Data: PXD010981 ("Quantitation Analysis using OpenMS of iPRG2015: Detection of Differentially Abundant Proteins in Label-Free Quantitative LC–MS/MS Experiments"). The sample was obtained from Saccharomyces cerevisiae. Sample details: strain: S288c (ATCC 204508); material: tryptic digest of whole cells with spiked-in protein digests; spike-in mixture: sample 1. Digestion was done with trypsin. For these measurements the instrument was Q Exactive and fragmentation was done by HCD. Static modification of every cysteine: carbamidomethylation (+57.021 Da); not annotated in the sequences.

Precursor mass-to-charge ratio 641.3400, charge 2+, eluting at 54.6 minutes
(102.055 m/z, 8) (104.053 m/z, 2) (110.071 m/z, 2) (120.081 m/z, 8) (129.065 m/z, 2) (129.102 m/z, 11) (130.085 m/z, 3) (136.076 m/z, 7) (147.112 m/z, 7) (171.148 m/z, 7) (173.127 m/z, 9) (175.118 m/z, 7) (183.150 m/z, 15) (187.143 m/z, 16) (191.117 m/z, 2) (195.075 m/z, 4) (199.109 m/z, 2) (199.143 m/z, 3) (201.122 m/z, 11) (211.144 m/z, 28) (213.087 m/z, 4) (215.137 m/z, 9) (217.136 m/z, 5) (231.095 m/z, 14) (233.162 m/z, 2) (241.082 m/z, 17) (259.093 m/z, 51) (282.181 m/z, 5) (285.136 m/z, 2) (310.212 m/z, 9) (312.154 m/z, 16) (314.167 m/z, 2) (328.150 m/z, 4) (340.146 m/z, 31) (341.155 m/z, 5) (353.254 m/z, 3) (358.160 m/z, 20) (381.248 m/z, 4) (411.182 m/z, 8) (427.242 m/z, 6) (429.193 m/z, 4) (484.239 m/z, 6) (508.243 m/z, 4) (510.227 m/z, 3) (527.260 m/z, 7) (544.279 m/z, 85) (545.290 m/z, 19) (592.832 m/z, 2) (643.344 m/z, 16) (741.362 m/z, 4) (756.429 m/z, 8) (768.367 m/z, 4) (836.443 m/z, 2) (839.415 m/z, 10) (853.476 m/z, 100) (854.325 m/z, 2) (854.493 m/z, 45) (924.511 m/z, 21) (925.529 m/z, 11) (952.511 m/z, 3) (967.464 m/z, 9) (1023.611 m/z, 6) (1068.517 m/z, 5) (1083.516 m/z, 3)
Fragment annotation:
y1 +R	175.118
y5	544.279
y6 +V	643.344
y7 +L	756.429
y8 +P	853.476
y8++	427.242
y9 +A	924.511
y10 +V	1023.611
b2 +EE	259.093
b3 +V	358.160
b4 +A	429.193
y5-NH3	527.260
y8-NH3	836.443
b2-H2O	241.082
b3-H2O	340.146
b4-H2O	411.182
b5-H2O	508.243
a1	102.055
a2	231.095
internal PL	211.144
internal APL	282.181
internal PLV	310.212
internal VAPL	381.248
Candidates, best first:
#1 EEVAPLVPSANR	firm
Mods: none
Theoretical neutral mass: 1280.6725 Da
Bonds covered: 7 of 11
Source protein: Eukaryotic initiation factor 4F subunit p150 (TIF4631, P39935)
Precursor neutral mass: 1280.665 Da
Order not fixed by the main ion series: P8-N11